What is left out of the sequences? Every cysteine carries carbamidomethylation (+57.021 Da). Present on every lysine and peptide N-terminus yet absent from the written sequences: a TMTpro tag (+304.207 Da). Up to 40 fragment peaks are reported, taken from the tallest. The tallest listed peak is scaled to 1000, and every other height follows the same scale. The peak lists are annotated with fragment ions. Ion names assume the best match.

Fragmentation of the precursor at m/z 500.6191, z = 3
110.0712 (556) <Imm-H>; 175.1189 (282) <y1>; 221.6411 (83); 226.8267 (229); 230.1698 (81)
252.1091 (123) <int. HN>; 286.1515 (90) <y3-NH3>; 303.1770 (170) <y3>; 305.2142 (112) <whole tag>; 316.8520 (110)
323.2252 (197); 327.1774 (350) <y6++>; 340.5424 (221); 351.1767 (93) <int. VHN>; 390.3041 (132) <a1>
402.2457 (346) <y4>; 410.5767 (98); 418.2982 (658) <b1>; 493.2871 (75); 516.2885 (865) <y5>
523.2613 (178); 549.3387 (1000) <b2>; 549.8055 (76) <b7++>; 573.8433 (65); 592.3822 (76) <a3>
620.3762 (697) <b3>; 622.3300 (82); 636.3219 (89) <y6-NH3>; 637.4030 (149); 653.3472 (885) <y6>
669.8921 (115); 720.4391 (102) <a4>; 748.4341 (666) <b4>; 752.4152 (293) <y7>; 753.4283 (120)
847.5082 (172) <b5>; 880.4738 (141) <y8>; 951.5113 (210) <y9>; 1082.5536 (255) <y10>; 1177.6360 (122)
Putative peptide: LMAQVHNVGAR - 0.99
Theoretical neutral mass: 1498.8363 Da
Precursor error: -0.6 ppm
Share of listed intensity explained: 81%
Bonds covered: 9 of 10
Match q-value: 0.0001
Source protein: Stress response kinase A (srkA, Q6MH53)
Species: Bdellovibrio bacteriovorus
Neutral mass: 1498.835 Da
Stretches of unproven order: G9-A10

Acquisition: The sample originates from Bdellovibrio bacteriovorus HD100. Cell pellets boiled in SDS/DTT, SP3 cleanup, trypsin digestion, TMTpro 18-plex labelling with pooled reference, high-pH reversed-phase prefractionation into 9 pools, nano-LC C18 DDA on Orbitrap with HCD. The sample: strain: HD100 and K-12 MG1655; material: cell pellet; genotype: wild type; medium: Ca/HEPES buffer. Protease: trypsin. MS used: Orbitrap Fusion Lumos.